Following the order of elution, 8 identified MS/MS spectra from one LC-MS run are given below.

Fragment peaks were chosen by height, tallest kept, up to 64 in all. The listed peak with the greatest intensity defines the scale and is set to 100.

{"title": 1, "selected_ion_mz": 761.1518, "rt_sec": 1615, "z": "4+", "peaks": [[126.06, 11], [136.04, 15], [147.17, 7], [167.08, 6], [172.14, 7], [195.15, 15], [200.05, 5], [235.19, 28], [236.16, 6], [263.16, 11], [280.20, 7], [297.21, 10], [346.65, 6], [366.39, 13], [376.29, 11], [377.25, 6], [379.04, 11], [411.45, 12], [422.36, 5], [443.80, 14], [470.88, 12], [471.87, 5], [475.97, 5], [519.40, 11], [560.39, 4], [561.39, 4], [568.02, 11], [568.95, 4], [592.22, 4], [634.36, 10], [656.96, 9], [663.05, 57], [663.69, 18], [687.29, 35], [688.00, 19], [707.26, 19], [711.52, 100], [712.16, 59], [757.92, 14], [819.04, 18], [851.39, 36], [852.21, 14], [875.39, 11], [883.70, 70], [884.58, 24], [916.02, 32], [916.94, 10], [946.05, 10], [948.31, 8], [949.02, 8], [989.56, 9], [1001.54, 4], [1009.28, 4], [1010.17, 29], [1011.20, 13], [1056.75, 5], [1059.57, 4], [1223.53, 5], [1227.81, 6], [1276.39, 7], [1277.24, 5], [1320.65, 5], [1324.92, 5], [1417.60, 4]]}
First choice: QAPPPPPPSRGGPPPPPPPPHNSGPPPPPAR - 0.99
Modified residues: none
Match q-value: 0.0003
Residues whose order the peaks leave open: Q1-A2, P7-R10, G11-P16, P20-H21, S23-G24, P26-R31
Peak identities: 634.36 is y6, 366.39 is y7^2, 875.39 is y9, 989.56 is y10, 1223.53 is y12, 1320.65 is y13, 1417.60 is y14, 757.92 is y15^2, 1009.28 is y21^2, 1227.81 is y25^2, 819.04 is y25^3, 1276.39 is y26^2, 1324.92 is y27^2, 883.70 is y27^3, 916.02 is y28^3, 948.31 is y29^3, 200.05 is b2, 297.21 is b3, 422.36 is y4-H2O, 519.40 is y5-H2O, 280.20 is b3-NH3, 376.29 is b4-H2O, 560.39 is a6, 707.26 is b15-H2O^2 or b15-NH3^2, 851.39 is y26^3 or b9-H2O

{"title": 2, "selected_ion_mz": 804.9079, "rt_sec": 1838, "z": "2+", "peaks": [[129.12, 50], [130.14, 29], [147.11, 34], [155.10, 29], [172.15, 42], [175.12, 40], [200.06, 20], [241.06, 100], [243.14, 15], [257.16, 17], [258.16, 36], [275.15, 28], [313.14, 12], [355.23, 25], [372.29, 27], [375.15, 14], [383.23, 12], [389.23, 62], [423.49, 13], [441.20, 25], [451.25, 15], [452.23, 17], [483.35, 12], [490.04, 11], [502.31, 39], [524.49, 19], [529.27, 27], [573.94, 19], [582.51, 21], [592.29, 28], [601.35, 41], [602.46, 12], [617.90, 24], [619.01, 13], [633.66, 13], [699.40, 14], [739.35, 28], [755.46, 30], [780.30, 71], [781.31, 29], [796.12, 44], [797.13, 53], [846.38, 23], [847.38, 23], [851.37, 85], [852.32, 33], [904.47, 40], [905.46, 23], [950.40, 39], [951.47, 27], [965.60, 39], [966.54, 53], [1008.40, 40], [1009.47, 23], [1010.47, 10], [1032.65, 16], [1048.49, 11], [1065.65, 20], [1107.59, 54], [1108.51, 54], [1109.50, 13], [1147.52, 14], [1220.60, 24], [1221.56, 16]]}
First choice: VCGDSDKGFVVINQK - 0.90
Peak identities: 147.11 is y1, 275.15 is y2, 389.23 is y3, 502.31 is y4, 601.35 is y5, 904.47 is y8, 1032.65 is y9, 1147.52 is y10, 617.90 is y11^2, 755.46 is y14^2, 375.15 is b4, 1008.40 is b10, 1107.59 is b11, 1220.60 is b12, 129.12 is y1-H2O, 257.16 is y2-H2O, 258.16 is y2-NH3, 175.12 is a2, 796.12 is prec-H2O^2, 602.46 is y5 iso1, 905.46 is y8 iso1, 1009.47 is b10 iso1, 1221.56 is b12 iso1

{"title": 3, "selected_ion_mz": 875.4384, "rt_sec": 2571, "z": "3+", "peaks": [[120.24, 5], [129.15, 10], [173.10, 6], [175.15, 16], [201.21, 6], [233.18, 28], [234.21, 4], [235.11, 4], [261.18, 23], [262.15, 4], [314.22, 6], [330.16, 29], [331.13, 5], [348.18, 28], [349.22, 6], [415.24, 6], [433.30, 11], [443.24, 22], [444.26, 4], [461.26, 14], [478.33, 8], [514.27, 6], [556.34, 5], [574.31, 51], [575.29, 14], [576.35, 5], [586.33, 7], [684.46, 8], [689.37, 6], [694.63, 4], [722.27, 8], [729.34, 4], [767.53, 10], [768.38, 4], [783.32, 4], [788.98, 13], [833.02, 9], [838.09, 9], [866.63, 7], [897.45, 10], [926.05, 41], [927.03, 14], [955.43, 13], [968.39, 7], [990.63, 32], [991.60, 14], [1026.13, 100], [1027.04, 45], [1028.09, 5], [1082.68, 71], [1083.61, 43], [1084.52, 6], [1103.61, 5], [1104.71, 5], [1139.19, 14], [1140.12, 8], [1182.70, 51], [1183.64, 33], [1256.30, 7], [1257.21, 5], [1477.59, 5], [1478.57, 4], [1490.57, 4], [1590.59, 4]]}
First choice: IFSIIAEGEMHEAIKHEDPCAKR - 0.90
Peak identities: 175.15 is y1, 689.37 is y6, 955.43 is y8, 478.33 is y8^2, 767.53 is y13^2, 833.02 is y14^2, 897.45 is y15^2, 926.05 is y16^2, 990.63 is y17^2, 1082.68 is y19^2, 1139.19 is y20^2, 1182.70 is y21^2, 788.98 is y21^3, 1256.30 is y22^2, 838.09 is y22^3, 261.18 is b2, 348.18 is b3, 461.26 is b4, 968.39 is b17^2, 330.16 is b3-H2O, 443.24 is b4-H2O, 233.18 is a2, 433.30 is a4, 574.31 is y5 or b5, 1026.13 is y18^2 or b18^2, 444.26 is b4-H2O iso1

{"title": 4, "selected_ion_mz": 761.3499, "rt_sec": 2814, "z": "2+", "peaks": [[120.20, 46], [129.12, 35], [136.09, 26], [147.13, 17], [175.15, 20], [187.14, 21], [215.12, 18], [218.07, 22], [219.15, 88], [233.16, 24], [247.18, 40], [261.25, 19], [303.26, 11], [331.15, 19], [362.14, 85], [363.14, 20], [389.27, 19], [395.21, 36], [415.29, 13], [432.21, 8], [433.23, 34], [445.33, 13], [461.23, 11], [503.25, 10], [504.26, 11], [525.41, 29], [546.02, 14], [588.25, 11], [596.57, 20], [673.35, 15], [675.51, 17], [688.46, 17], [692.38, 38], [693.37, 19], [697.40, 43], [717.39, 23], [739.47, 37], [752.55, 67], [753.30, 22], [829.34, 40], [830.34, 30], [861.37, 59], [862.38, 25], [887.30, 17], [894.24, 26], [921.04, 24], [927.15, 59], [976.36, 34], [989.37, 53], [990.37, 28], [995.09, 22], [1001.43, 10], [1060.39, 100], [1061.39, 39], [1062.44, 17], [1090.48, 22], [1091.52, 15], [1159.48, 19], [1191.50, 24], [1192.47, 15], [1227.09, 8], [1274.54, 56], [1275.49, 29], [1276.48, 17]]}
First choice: NCLTNFHGMDLTR - 0.90
Peak identities: 175.15 is y1, 389.27 is y3, 504.26 is y4, 692.38 is y6, 829.34 is y7, 976.36 is y8, 1090.48 is y9, 1191.50 is y10, 596.57 is y10^2, 218.07 is b2, 331.15 is b3, 432.21 is b4, 887.30 is b8, 1001.43 is b9-NH3, 303.26 is a3, 415.29 is y7^2 or b4-NH3, 546.02 is b5 or y9^2, 752.55 is prec-H2O^2, 120.20 is F immonium, 1091.52 is y9 iso1, 1192.47 is y10 iso1

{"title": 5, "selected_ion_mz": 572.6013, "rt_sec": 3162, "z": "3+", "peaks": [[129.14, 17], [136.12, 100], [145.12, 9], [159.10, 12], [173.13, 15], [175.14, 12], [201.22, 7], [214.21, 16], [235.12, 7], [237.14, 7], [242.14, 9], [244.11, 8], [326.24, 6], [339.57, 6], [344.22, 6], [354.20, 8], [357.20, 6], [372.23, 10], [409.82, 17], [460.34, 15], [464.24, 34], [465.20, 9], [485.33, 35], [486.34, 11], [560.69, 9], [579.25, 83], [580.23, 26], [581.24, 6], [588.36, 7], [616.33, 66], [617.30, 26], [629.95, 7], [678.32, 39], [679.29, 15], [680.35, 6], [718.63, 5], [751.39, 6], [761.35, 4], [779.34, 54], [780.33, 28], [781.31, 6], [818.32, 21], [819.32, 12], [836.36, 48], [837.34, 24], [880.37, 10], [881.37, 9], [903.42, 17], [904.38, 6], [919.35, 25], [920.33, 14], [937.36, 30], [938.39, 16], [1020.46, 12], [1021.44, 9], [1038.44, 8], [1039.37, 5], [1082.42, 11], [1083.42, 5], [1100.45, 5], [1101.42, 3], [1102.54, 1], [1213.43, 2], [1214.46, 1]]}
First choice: KGADIMYTGTVDCWR - 0.90
Peak identities: 175.14 is y1, 464.24 is y3, 579.25 is y4, 678.32 is y5, 339.57 is y5^2, 836.36 is y7, 1100.45 is y9, 129.14 is b3^2, 372.23 is b4, 485.33 is b5, 880.37 is b8, 1038.44 is b10, 818.32 is y7-H2O, 409.82 is y7-H2O^2, 1082.42 is y9-H2O, 354.20 is b4-H2O, 1020.46 is b10-H2O, 588.36 is a6, 460.34 is b9-H2O^2 or y8-H2O^2, 616.33 is b6 or y10^2, 779.34 is y6 or b7, 919.35 is b9-H2O or y8-H2O, 937.36 is y8 or b9, 136.12 is Y immonium, 159.10 is W immonium, 465.20 is y3 iso1, 486.34 is b5 iso1, 580.23 is y4 iso1, 679.29 is y5 iso1, 819.32 is y7-H2O iso1, 837.34 is y7 iso1, 1021.44 is b10-H2O iso1, 1039.37 is b10 iso1, 1101.42 is y9 iso1

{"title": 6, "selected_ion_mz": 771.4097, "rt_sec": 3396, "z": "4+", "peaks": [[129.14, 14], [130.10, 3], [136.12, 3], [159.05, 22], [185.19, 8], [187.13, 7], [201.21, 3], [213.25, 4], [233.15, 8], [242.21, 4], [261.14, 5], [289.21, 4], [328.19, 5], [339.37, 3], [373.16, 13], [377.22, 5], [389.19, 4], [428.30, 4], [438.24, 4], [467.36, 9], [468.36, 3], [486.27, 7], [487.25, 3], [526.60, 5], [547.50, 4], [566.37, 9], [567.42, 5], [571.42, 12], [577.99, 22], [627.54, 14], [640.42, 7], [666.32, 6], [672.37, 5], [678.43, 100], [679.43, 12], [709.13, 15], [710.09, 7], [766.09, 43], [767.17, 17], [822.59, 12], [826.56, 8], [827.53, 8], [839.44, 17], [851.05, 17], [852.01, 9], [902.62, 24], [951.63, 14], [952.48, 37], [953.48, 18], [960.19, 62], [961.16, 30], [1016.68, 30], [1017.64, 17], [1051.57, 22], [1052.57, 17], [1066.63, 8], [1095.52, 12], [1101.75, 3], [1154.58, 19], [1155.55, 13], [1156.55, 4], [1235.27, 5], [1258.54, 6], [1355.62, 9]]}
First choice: GEWIKPGAIVIDCGINYVPDDKKPNGRK - 0.90
Peak identities: 571.42 is y5, 827.53 is y7, 1154.58 is y10, 577.99 is y10^2, 627.54 is y11^2, 709.13 is y12^2, 766.09 is y13^2, 822.59 is y14^2, 851.05 is y15^2, 902.62 is y16^2, 960.19 is y17^2, 1016.68 is y18^2, 678.43 is y18^3, 1235.27 is y23^2, 1355.62 is y25^2, 187.13 is b2, 373.16 is b3, 486.27 is b4, 839.44 is b8, 952.48 is b9, 1051.57 is b10, 129.14 is y1-H2O, 136.12 is Y immonium, 159.05 is W immonium, 953.48 is b9 iso1, 1052.57 is b10 iso1, 1155.55 is y10 iso1

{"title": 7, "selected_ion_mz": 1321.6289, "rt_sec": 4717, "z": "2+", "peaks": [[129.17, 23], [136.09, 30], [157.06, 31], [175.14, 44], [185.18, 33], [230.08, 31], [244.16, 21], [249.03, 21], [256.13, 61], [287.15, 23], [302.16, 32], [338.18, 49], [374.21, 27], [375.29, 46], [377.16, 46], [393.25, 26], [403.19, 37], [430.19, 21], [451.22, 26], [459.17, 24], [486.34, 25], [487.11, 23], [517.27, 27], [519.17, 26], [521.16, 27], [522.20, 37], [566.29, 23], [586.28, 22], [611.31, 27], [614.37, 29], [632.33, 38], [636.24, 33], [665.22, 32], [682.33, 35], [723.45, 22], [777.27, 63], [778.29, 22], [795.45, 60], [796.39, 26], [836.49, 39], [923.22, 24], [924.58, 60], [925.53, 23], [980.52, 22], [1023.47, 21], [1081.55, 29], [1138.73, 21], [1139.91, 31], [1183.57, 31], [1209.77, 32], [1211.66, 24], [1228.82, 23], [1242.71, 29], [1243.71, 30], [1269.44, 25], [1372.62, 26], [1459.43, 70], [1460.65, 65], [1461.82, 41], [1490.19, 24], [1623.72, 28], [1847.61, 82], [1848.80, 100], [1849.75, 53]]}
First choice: AIAFTQYPQYSCSTTGSSLNAIYR - 0.90
Peak identities: 175.14 is y1, 338.18 is y2, 451.22 is y3, 522.20 is y4, 636.24 is y5, 836.49 is y7, 980.52 is y9, 1081.55 is y10, 1372.62 is y13, 924.58 is y17^2, 185.18 is b2, 256.13 is b3, 403.19 is b4, 632.33 is b6, 795.45 is b7, 1183.57 is b10, 486.34 is b5-H2O, 614.37 is b6-H2O, 1242.71 is a11, 157.06 is a2 or y1-H2O, 136.09 is Y immonium, 796.39 is b7 iso1

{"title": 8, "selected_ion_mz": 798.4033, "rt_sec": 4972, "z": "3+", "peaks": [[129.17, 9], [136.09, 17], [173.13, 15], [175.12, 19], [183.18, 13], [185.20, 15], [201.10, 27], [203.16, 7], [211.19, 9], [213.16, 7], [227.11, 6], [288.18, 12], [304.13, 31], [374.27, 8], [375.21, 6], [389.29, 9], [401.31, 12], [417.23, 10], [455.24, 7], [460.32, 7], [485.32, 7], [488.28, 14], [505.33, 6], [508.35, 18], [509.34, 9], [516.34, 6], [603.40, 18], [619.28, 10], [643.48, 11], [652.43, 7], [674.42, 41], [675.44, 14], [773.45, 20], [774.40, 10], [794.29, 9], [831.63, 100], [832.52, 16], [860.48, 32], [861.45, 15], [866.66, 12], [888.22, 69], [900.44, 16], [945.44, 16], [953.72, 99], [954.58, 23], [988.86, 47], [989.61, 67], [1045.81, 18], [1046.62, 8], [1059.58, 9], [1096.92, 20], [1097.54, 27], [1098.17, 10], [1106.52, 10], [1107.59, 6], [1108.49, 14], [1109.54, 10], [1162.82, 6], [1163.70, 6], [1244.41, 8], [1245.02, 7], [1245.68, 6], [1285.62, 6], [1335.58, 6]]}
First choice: AECLAMLGRYPEAQSVASDILR - 0.90
Peak identities: 175.12 is y1, 288.18 is y2, 401.31 is y3, 516.34 is y4, 603.40 is y5, 674.42 is y6, 773.45 is y7, 860.48 is y8, 1059.58 is y10, 1285.62 is y12, 643.48 is y12^2, 831.63 is y15^2, 888.22 is y16^2, 953.72 is y17^2, 988.86 is y18^2, 1045.81 is y19^2, 1097.54 is y20^2, 201.10 is b2, 304.13 is b3, 417.23 is b4, 488.28 is b5, 619.28 is b6, 945.44 is b9, 1108.49 is b10, 183.18 is b2-H2O, 173.13 is a2, 460.32 is a5, 136.09 is Y immonium, 675.44 is y6 iso1, 774.40 is y7 iso1, 861.45 is y8 iso1, 1109.54 is b10 iso1

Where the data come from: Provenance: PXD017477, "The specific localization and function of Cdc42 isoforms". The sample analysed here came from Homo sapiens. GFP-Trap pull-down from transfected HEK cell lysates, on-bead trypsin/LysC digestion, C18 StageTip desalting; nanoLC C18 50 cm, 100 min gradient, Orbitrap Fusion with HCD and ion-trap MS/MS; Sequest HT/Proteome Discoverer search results (.msf). Sample details: strain: HEK; material: cell lysate; extract: GFP-Trap immunoprecipitation, on-bead trypsin/LysC digest; time: 2 days after transfection. Enzymatic digestion was performed using trypsin. Acquisition details: instrument Orbitrap Fusion, fragmentation HCD. Fragment m/z values are accurate only to about 0.5.